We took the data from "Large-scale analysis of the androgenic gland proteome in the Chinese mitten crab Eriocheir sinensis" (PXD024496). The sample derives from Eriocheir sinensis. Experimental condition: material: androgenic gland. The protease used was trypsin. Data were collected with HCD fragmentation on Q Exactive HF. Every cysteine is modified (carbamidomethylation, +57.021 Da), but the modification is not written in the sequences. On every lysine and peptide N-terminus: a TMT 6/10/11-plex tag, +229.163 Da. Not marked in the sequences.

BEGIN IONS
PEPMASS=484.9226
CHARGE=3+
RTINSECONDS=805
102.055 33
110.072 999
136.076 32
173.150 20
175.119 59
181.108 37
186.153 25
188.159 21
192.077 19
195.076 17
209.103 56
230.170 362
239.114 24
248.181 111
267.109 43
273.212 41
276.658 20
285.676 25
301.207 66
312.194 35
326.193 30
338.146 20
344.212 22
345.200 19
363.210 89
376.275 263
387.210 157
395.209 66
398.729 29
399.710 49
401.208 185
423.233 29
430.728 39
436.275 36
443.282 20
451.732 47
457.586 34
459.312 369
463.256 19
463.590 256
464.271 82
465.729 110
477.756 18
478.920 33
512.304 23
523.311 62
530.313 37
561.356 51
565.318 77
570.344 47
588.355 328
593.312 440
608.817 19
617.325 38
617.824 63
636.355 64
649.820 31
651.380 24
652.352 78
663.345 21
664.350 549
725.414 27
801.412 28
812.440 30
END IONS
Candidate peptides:
1. AYEAHEM[Oxidation]K (0.99)
Modified residues: oxidation on M7 | Calculated mass: 1451.7484 Da | Matched intensity: 81% | Bonds covered: 7 of 7 | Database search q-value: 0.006 | Source protein: Cryptocyanin (A0A0A6ZD98) | Cleavage: one end was not made by the enzyme
Marked peaks:
* 110.07 = imm H
* 664.35 = b4
* 593.31 = b3
* 459.31 = y2-CH4SO
* 230.17 = cleaved tag
* 588.36 = y3-CH4SO
* 376.28 = y1
* 463.59 = prec-CH4SO^3
* 401.21 = b5^2
* 465.73 = b6^2
* 363.21 = y4-CH4SO^2
* 464.27 = b2
* 652.35 = y3
* 565.32 = a3
* 395.21 = y4^2
* 301.21 = b1
* 636.36 = a4
* 523.31 = y2
* 209.10 = internal AH
* 267.11 = internal HE
* 273.21 = a1
* 430.73 = y5^2
* 181.11 = internal AH-CO
* 436.28 = a2
* 478.92 = prec-H2O^3
* 102.06 = imm E
* 136.08 = imm Y
* 398.73 = y5-CH4SO^2
* 801.41 = b5
* 725.41 = y4-CH4SO
* 239.11 = internal HE-CO
* 338.15 = internal EAH